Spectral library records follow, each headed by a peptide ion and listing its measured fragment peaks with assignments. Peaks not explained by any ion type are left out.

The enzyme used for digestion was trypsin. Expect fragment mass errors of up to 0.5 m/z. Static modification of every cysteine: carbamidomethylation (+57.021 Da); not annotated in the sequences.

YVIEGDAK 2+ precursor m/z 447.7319
<p m="218.15" h="32"/> = y2
<p m="235.13" h="411"/> = a2
<p m="263.12" h="230"/> = b2
<p m="316.74" h="21"/> = y6^2
<p m="376.20" h="31"/> = b3
<p m="390.21" h="56"/> = y4
<p m="505.16" h="23"/> = b4
<p m="519.32" h="131"/> = y5
<p m="632.42" h="1000"/> = y6
<p m="677.41" h="50"/> = b6
<p m="731.47" h="25"/> = y7
Confidence: 99%

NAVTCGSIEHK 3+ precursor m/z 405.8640
<p m="158.04" h="59"/> = a2
<p m="186.05" h="55"/> = b2
<p m="285.17" h="44"/> = b3
<p m="415.81" h="42"/> = y7^2
<p m="466.24" h="441"/> = y8^2
<p m="515.74" h="1000"/> = y9^2
<p m="551.28" h="108"/> = y10^2
Confidence: 99%

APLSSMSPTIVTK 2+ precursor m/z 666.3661
<p m="347.26" h="127"/> = y3
<p m="569.41" h="119"/> = b6-H2O
<p m="587.48" h="168"/> = b6
<p m="630.98" h="750"/> = y12^2
<p m="727.51" h="109"/> = y7-H2O
<p m="745.58" h="1000"/> = y7
<p m="746.61" h="160"/> = y7 iso1
<p m="771.57" h="135"/> = b8
<p m="854.44" h="135"/> = b9-H2O
<p m="876.62" h="623"/> = y8
<p m="877.65" h="170"/> = y8 iso1
<p m="963.65" h="571"/> = y9
<p m="1032.65" h="123"/> = y10-H2O
<p m="1050.66" h="950"/> = y10
<p m="1163.74" h="352"/> = y11
Confidence: 99%

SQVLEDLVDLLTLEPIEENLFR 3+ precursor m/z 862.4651
<p m="509.43" h="246"/> = y8^2
<p m="549.43" h="39"/> = y4
<p m="557.36" h="62"/> = b5
<p m="573.93" h="88"/> = y9^2
<p m="654.83" h="110"/> = b12-H2O^2
<p m="664.04" h="63"/> = b12^2
<p m="678.49" h="106"/> = y5
<p m="711.60" h="373"/> = b13-H2O^2
<p m="785.50" h="76"/> = b7
<p m="807.50" h="120"/> = y6
<p m="808.52" h="47"/> = y6 iso1
<p m="866.64" h="38"/> = b8-H2O
<p m="884.47" h="212"/> = b8
<p m="885.49" h="60"/> = b8 iso1
<p m="999.64" h="86"/> = b9 or y8-H2O
<p m="1017.59" h="1000"/> = y8
<p m="1018.70" h="308"/> = y8 iso1
<p m="1112.68" h="136"/> = b10
<p m="1113.75" h="37"/> = b10 iso1
<p m="1146.67" h="275"/> = y9
<p m="1147.68" h="123"/> = y9 iso1
<p m="1225.79" h="166"/> = b11
<p m="1226.84" h="56"/> = b11 iso1
<p m="1259.82" h="51"/> = y10
<p m="1326.91" h="63"/> = b12
<p m="1327.86" h="39"/> = b12 iso1
<p m="1360.84" h="43"/> = y11
<p m="1568.97" h="82"/> = b14
Confidence: 99%